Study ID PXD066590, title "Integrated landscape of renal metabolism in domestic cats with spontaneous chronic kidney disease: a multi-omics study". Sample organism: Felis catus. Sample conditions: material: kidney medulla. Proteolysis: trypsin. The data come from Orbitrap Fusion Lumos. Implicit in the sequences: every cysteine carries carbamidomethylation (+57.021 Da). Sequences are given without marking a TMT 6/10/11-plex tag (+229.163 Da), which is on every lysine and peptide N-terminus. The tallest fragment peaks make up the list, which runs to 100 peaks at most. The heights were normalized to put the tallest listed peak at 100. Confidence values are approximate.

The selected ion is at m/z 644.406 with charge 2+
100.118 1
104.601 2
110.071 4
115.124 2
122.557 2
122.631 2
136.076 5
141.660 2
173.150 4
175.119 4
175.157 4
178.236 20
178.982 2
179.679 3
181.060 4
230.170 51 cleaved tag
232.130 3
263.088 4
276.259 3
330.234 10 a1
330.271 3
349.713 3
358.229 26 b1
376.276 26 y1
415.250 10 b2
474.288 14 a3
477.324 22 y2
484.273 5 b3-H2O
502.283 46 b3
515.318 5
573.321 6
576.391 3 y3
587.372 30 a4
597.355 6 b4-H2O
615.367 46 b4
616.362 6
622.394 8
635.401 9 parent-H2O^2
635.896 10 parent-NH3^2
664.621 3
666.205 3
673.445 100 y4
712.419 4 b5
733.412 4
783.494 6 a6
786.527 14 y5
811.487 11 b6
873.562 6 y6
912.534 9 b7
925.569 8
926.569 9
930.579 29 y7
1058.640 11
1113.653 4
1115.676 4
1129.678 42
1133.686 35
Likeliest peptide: QGSLPVTK
Estimated confidence: 99%
Modifications: only the fixed ones
Elemental formula: C52[13C]8H104N12[15N]2O16
Theoretical neutral mass: 1286.7964 Da
Matched intensity: 69%
Backbone bonds with an ion: 7 of 7
Species: Felis catus
Observed mass: 1286.797 Da